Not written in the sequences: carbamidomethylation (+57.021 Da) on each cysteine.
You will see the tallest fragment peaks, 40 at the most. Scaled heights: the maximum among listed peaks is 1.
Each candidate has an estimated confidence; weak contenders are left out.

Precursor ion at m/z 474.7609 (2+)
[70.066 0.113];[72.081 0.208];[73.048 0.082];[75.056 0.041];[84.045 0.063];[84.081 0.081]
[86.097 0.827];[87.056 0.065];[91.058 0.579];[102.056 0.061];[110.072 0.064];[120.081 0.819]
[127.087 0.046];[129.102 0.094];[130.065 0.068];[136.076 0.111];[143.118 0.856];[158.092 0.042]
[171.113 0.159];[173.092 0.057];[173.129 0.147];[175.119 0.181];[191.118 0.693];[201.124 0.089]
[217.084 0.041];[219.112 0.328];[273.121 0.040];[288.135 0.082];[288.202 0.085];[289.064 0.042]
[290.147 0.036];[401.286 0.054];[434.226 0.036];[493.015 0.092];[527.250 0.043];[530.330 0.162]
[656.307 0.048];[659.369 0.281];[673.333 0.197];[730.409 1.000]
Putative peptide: AFAEELLR, confident, 99%
Chemical formula: C43H69N11O13 | Precursor mass error: -0.4 ppm | Matched intensity: 57% | Backbone bonds with an ion: 6 of 7 | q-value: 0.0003 | Order taken from the database: A1-F2
Fragment annotation:
ion	m/z
immonium E-H2O	84.045
immonium L/I	86.097
immonium E	102.056
immonium F	120.081
y1-NH3+	158.092
y1+	175.119
a2+	191.118
b2+	219.112
y2+	288.202
b3+	290.147
y3+	401.286
y4+	530.330
y5+	659.369
y6+	730.409

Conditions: The sample originates from Pseudomonas aeruginosa BWHPSA046. Conditions of this sample: strain: PAO1; material: total cell lysate; extract: streptavidin enrichment of desthiobiotin-clicked proteins. The sample was digested using trypsin. The mass spectrometer was Q Exactive Plus. Peaks come from MaxQuant's processed lists, in which most multiply charged fragments are given as 1+.